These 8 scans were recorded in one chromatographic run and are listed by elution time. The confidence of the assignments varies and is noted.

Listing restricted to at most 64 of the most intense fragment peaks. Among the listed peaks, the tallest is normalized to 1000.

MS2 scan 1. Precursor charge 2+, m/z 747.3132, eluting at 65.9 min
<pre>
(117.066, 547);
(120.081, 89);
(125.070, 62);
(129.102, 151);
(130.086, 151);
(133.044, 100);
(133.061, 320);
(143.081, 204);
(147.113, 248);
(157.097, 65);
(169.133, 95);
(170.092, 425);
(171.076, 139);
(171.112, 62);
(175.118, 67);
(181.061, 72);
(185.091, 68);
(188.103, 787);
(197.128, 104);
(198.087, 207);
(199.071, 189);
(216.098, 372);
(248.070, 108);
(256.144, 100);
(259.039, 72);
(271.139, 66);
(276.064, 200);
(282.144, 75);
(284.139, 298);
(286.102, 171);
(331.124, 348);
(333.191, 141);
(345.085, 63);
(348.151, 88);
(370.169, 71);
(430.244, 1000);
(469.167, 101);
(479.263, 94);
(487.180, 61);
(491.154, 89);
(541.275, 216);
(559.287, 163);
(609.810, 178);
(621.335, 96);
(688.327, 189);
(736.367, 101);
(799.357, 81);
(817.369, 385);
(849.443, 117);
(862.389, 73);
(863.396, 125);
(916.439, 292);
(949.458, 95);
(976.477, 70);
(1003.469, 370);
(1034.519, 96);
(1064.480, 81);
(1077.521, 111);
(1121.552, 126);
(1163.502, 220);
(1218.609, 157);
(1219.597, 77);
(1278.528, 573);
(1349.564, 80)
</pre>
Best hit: [Carbamidomethyl]-SADC[Carbamidomethyl]SVEEEPWK 0.85
Residues whose order the peaks leave open: none
Peak assignments: 117.066 is a1 | 129.102 is y1-H2O | 130.086 is y1-NH3 | 133.044 is imm(C(cam)) | 147.113 is y1 | 188.103 is a2 | 198.087 is b2-H2O | 216.098 is b2 | 248.070 is int(C[Carbamidomethyl]S) | 256.144 is int(PW-CO) | 276.064 is int(DC[Carbamidomethyl]) | 284.139 is int(PW) | 331.124 is b3 | 333.191 is y2 | 430.244 is y3 | 491.154 is b4 | 541.275 is y4-H2O | 559.287 is y4 | 688.327 is y5 | 799.357 is y6-H2O | 817.369 is y6 | 916.439 is y7 | 1003.469 is y8 | 1163.502 is y9 | 1278.528 is y10 | 1349.564 is y11

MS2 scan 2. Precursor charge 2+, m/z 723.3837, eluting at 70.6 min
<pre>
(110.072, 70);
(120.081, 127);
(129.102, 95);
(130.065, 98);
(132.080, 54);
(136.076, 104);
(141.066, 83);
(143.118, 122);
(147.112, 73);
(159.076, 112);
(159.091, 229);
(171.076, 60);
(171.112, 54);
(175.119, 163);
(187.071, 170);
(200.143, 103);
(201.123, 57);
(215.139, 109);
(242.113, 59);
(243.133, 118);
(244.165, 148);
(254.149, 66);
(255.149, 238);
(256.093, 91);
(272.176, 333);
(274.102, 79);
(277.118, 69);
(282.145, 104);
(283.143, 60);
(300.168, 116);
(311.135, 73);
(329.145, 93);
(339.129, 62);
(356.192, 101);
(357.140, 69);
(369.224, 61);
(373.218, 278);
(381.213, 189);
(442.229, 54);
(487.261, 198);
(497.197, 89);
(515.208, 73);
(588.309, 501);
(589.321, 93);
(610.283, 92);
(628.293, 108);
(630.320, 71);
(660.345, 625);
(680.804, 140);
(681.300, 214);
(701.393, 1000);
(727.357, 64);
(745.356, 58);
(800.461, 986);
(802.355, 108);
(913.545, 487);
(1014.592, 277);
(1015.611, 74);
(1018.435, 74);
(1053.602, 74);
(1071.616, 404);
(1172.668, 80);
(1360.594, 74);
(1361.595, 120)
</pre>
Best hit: AN[Deamidated]STGTLVITNPTR 0.98
Residues whose order the peaks leave open: A1-N2, P12-T13
Peak assignments: 159.076 is a2 | 175.119 is y1 | 187.071 is b2 | 215.139 is int(TL) | 256.093 is b3-H2O | 274.102 is b3 | 356.192 is y3-NH3 | 357.140 is b4-H2O | 373.218 is y3 | 487.261 is y4 | 515.208 is b6-H2O | 588.309 is y5 | 628.293 is b7-H2O | 701.393 is y6 | 727.357 is b8-H2O | 800.461 is y7 | 913.545 is y8 | 1014.592 is y9 | 1053.602 is y10-H2O | 1071.616 is y10 | 1172.668 is y11

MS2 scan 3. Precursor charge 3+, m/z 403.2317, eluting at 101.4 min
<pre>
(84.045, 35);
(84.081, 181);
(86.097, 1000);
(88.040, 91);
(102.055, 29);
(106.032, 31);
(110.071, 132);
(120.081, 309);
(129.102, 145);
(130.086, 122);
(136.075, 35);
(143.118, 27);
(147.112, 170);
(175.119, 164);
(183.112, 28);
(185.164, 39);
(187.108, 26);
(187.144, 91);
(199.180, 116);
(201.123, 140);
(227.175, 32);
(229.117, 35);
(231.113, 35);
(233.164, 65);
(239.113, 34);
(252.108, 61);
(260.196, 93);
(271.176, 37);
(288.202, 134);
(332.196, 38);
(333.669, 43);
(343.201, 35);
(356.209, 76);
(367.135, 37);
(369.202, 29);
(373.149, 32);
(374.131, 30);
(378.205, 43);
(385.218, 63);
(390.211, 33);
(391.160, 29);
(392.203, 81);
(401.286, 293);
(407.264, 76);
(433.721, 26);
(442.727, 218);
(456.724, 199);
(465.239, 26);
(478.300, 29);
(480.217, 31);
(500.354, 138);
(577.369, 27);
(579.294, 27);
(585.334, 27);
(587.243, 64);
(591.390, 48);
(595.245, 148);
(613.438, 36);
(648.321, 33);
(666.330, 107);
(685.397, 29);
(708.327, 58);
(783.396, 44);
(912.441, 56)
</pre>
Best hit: HNN[Deamidated]LDLVIIR 0.95
Residues whose order the peaks leave open: H1-N2
Peak assignments: 86.097 is imm(L/I) | 88.040 is imm(D) | 110.071 is imm(H) | 175.119 is y1 | 252.108 is b2 | 271.176 is y2-NH3 | 288.202 is y2 | 367.135 is b3 | 401.286 is y3 | 480.217 is b4 | 500.354 is y4 | 595.245 is b5 | 613.438 is y5 | 708.327 is b6

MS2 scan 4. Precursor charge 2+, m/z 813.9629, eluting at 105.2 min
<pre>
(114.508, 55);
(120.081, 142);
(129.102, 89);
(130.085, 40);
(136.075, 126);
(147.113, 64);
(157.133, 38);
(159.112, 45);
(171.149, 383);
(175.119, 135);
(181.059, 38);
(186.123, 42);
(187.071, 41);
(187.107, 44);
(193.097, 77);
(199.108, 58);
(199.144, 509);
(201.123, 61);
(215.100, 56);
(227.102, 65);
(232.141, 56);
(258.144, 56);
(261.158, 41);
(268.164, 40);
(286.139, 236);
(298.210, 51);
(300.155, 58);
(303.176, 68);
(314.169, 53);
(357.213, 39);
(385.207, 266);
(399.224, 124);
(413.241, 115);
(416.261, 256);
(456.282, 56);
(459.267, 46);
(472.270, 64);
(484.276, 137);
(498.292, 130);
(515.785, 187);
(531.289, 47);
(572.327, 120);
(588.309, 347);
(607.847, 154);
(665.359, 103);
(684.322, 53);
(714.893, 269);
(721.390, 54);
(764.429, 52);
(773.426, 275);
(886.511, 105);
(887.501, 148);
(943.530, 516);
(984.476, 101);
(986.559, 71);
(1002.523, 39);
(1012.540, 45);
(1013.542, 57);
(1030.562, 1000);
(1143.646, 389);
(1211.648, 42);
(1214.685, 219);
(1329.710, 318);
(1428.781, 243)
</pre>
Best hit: VVVDALSGLK[Carbamidomethyl]GDLAGR 0.90
Residues whose order the peaks leave open: none
Peak assignments: 171.149 is a2 | 175.119 is y1 | 187.071 is int(DA) | 187.107 is int(VD-CO) | 199.144 is b2 | 201.123 is int(LS) | 215.100 is int(VD) | 232.141 is y2 | 258.144 is int(LSG) | 286.139 is int(VDA) | 298.210 is b3 | 300.155 is int(DAL) | 303.176 is y3 | 314.169 is int(VVD) | 385.207 is int(VVDA) | 399.224 is int(VDAL) | 413.241 is b4 | 416.261 is y4 | 456.282 is a5 | 472.270 is y9 2+ | 484.276 is b5 | 515.785 is y10 2+ | 531.289 is y5 | 572.327 is y11 2+ | 588.309 is y6 | 607.847 is y12 2+ | 665.359 is y13 2+ | 714.893 is y14 2+ | 764.429 is y15 2+ | 773.426 is y7 | 886.511 is y8 | 943.530 is y9 | 1013.542 is y10-NH3 | 1030.562 is y10 | 1143.646 is y11 | 1214.685 is y12 | 1329.710 is y13 | 1428.781 is y14

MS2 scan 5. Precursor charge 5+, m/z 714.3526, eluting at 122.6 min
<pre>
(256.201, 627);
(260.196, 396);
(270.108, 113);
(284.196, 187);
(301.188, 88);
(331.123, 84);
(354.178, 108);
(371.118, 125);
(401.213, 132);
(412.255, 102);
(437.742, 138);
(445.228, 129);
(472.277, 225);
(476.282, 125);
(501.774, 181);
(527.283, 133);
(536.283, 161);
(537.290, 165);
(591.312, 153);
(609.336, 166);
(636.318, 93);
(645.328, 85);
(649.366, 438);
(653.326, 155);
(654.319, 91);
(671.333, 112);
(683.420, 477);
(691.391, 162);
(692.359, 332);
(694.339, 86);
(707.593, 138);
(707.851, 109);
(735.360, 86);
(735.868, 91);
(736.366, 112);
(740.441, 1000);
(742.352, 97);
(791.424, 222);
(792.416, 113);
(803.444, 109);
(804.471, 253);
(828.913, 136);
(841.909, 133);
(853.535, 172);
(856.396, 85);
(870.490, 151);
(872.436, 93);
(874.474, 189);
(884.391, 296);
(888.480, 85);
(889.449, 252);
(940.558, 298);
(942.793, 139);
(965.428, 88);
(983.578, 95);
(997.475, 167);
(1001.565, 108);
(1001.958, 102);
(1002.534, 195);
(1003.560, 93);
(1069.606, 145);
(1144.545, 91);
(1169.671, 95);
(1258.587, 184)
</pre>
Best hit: [Carbamidomethyl]-LLQDSGAPDGTLNIIHGQHDAVNFIC[Carbamidomethyl]DHPDIK 0.40
Peak assignments: 256.201 is a2 | 260.196 is y2 | 270.108 is int(PDG) | 284.196 is b2 | 331.123 is int(QDS) | 412.255 is b3 | 472.277 is y4 | 527.283 is b4 | 609.336 is y5 | 653.326 is b6-H2O | 671.333 is b6 | 884.391 is y7 | 942.793 is y25 3+ | 997.475 is y8 | 1001.958 is y17 2+ | 1144.545 is y9 | 1258.587 is y10

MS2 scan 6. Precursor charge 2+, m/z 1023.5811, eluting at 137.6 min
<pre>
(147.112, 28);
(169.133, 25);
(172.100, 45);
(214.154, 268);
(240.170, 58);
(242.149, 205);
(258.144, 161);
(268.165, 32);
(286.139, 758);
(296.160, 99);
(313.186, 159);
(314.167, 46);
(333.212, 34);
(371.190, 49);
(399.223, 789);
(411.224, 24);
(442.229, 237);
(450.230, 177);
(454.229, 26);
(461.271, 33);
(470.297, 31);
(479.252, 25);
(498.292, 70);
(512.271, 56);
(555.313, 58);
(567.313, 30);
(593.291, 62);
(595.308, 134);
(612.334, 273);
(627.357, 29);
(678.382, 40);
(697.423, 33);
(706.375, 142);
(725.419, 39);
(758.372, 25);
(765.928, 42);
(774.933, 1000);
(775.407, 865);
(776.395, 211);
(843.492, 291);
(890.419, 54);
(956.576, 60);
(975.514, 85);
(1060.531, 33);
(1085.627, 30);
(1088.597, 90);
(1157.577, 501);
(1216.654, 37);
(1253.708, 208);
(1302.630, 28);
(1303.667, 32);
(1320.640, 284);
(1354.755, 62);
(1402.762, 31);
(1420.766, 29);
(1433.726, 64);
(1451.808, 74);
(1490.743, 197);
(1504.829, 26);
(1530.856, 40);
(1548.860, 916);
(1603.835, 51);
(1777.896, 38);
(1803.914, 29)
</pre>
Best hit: [Carbamidomethyl]-VELVPPTPAEIPTAIQSVK 0.70
Peak assignments: 147.112 is y1 | 214.154 is int(IQ-CO) | 242.149 is int(IQ) | 258.144 is a2 | 286.139 is b2 | 296.160 is int(PPT) | 313.186 is int(AIQ) | 333.212 is y3 | 399.223 is b3 | 411.224 is int(PAEI) | 461.271 is y4 | 470.297 is a4 | 498.292 is b4 | 593.291 is int(PPTPAE) | 627.357 is y12 2+ | 765.928 is y15-H2O 2+ | 774.933 is y15 2+ | 843.492 is y8 | 956.576 is y9 | 1085.627 is y10 | 1253.708 is y12 | 1354.755 is y13 | 1451.808 is y14 | 1530.856 is y15-H2O | 1548.860 is y15

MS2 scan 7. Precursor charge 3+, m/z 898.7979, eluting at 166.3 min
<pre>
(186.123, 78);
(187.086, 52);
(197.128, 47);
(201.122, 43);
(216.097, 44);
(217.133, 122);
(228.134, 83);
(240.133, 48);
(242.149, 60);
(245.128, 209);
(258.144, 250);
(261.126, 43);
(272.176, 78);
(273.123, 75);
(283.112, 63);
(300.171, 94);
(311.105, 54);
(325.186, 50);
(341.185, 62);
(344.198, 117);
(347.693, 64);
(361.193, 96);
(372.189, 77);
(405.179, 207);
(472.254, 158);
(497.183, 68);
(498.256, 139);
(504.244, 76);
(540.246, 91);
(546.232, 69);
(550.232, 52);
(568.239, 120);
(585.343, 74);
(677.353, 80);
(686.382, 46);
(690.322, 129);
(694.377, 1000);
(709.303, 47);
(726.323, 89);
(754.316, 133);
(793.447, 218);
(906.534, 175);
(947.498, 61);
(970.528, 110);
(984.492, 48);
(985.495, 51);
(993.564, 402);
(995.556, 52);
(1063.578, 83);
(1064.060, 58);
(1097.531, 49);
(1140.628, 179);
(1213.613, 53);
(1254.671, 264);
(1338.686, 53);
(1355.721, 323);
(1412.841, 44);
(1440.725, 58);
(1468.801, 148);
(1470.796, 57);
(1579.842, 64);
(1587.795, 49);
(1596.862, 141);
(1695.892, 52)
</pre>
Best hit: SGLM[Oxidation]YWPFVQLTNFSLVPVHWR as its M+1 isotope 0.99
Residues whose order the peaks leave open: S1-L3, P7-V9, P18-V19, W21-R22
Peak assignments: 197.128 is int(VP) | 201.122 is int(SL) | 216.097 is int(TN) | 217.133 is int(PF-CO) | 228.134 is int(VQ) | 240.133 is b3-H2O | 242.149 is int(QL) | 245.128 is int(PF) | 258.144 is b3 | 261.126 is int(LM[Oxidation]) | 283.112 is int(M[Oxidation]Y-CO) | 311.105 is int(M[Oxidation]Y) | 344.198 is int(PFV) | 347.693 is y5 2+ | 361.193 is y2 | 405.179 is b4 | 472.254 is int(PFVQ) | 497.183 is int(M[Oxidation]YW) | 498.256 is y3 | 504.244 is b5-CH4SO | 540.246 is a5 | 550.232 is b5-H2O | 568.239 is b5 | 585.343 is int(PFVQL) | 677.353 is y5-NH3 | 686.382 is int(PFVQLT) | 690.322 is b6-CH4SO | 694.377 is y5 | 726.323 is a6 | 754.316 is b6 | 793.447 is y6 | 906.534 is y7 | 970.528 is y16 2+ | 993.564 is y8 | 1063.578 is y17 2+ | 1140.628 is y9 | 1254.671 is y10 | 1338.686 is y11-NH3 | 1355.721 is y11 | 1468.801 is y12 | 1579.842 is y13-NH3 | 1596.862 is y13

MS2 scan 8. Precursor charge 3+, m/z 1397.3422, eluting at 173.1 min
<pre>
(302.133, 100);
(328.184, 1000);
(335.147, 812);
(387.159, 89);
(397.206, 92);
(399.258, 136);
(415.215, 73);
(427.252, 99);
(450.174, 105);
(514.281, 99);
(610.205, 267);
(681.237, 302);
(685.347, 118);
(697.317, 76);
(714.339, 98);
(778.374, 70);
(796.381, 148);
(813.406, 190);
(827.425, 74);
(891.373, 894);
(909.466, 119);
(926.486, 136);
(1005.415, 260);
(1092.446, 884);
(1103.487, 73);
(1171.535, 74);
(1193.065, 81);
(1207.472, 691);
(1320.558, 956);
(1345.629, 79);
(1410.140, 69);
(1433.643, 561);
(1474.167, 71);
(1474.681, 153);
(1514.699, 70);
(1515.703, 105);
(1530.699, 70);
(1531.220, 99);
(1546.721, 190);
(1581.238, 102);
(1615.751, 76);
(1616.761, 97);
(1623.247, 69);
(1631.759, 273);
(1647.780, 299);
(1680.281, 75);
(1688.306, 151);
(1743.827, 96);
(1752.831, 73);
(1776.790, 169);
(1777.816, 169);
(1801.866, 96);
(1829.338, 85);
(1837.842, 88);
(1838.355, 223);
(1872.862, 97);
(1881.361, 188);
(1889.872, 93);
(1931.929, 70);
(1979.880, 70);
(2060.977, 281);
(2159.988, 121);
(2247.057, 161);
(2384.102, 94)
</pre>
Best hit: VLN[Deamidated]VSGNQLTTLEESAFHSVGNLETLILDSNPLAC[Carbamidomethyl]DC[Carbamidomethyl]R as its M+2 isotope 0.90
Residues whose order the peaks leave open: V1-N3, G6-N7, E13-F17, S19-V20, G21-N22, P32-L33, C37-R38
Peak assignments: 302.133 is int(N[Deamidated]VS) | 328.184 is b3 | 335.147 is y2 | 387.159 is int(SGNQ) | 399.258 is a4 | 415.215 is int(LN[Deamidated]VS) | 427.252 is b4 | 450.174 is y3 | 514.281 is b5 | 610.205 is y4 | 681.237 is y5 | 685.347 is b7 | 796.381 is b8-NH3 | 813.406 is b8 | 891.373 is y7 | 909.466 is b9-NH3 | 926.486 is b9 | 1005.415 is y8 | 1092.446 is y9 | 1207.472 is y10 | 1320.558 is y11 | 1433.643 is y12 | 1474.167 is y26 2+ | 1474.681 is y26 2+ isotope | 1530.699 is y27 2+ | 1546.721 is y13 | 1581.238 is y28 2+ | 1623.247 is y29-NH3 2+ | 1631.759 is y29 2+ | 1647.780 is y14 | 1688.306 is y30 2+ | 1743.827 is y31-NH3 2+ | 1776.790 is y15 | 1829.338 is y33-NH3 2+ | 1837.842 is y33 2+ | 1838.355 is y33 2+ isotope | 1872.862 is y16-NH3 | 1881.361 is y34 2+ | 1889.872 is y16 | 2060.977 is y18 | 2247.057 is y20 | 2384.102 is y21

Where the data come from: The sample comes from Mus musculus. Sample conditions: genotype: wild type. Digestion protease: trypsin. Mass spectrometer: Q Exactive Plus. Fragmentation method: HCD.